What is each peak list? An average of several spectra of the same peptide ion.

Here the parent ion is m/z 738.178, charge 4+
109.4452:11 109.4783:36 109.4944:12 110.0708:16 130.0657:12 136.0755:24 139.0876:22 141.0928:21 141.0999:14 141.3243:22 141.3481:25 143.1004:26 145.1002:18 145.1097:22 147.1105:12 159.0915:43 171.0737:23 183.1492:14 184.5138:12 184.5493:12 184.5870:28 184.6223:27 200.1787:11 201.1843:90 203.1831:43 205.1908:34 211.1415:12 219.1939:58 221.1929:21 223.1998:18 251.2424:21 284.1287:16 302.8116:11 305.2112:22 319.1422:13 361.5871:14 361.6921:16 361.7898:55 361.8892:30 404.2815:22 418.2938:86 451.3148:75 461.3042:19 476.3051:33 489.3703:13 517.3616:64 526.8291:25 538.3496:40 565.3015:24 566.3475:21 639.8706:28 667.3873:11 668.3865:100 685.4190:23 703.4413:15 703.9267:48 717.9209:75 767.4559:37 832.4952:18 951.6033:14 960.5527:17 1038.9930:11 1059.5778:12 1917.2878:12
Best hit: [+304.2054]-LVWEQVLK[+304.2054]PLYGM[+15.9949]TTDK[+304.2054] (confidence 99%)
PTMs: an iTRAQ 8-plex tag on the N-terminus, an iTRAQ 8-plex tag on K8, oxidation on M13 and an iTRAQ 8-plex tag on K17; Molecular formula: C115[13C]21H221N30[15N]3O36S; Theoretical neutral mass: 2948.6813 Da; Intensity explained: 23%; Backbone bonds with an ion: 7 of 16; Order not shown by the fragments: E4-Q5, V6-T14
Fragment ions: 451.3148 [y(1)]; 566.3475 [y(2)]; 667.3873 [y(3)]; 418.2938 [b(1)]; 517.3616 [b(2)]; 703.4413 [b(3)]; 960.5527 [b(5)]; 685.4190 [b(3)-H2O]; 489.3703 [a(2)]; 136.0755 [immonium Y]; 159.0915 [immonium W]; 305.2112 [intact tag]

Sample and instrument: The sample originates from Arabidopsis thaliana. Tandem mass spectra were obtained by HCD.